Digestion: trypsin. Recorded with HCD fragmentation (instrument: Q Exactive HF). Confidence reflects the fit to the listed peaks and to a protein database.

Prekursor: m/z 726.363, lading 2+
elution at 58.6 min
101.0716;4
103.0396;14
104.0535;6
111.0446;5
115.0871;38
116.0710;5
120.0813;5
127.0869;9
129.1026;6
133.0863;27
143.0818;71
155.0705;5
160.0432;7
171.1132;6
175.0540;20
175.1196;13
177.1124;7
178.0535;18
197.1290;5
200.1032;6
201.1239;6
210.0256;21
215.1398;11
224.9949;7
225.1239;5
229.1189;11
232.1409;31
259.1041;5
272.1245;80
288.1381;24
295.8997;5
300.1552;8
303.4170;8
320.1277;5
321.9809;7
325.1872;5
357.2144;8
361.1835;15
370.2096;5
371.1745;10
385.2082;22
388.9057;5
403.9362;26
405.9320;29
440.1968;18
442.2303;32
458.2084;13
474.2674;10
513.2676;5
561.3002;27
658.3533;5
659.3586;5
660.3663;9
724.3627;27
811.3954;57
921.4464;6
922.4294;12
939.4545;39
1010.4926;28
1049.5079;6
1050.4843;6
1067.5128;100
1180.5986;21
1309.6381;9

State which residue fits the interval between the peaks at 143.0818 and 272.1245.
Observed 129.0427, residue mass 129.0426, matched to glutamate (E).

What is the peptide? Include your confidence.
(+43.01)-VELGAQSYSLEGR [90%]

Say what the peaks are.
Q immonium 101.0716; a1 115.0871; b1 143.0818; int. LG 171.1132; y1 175.1196; int. AQ 200.1032; int. SL 201.1239; y2 232.1409; b2 272.1245; int. ELG 300.1552; a3 357.2144; y3 361.1835; int. LGAQ 370.2096; b3 385.2082; b4 442.2303; y4 474.2674; b5 513.2676; y5 561.3002; y6 724.3627; y7 811.3954; y8-H2O 921.4464; y8-NH3 922.4294; y8 939.4545; y9 1010.4926; y10-H2O 1049.5079; y10-NH3 1050.4843; y10 1067.5128; y11 1180.5986; y12 1309.6381

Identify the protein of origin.
Multidrug efflux system protein (acrB, A0A0S4KMK0), residues 270 to 282.

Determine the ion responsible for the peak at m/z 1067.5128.
m/z 1067.5128 is identified as y10, representing the last 10 residues (GAQSYSLEGR), charge 1+.

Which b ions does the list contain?
b1, b2, b3, b4 and b5.

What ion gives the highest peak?
Assignment for m/z 1067.5128: y10, i.e. the last 10 residues (GAQSYSLEGR), charge 1+.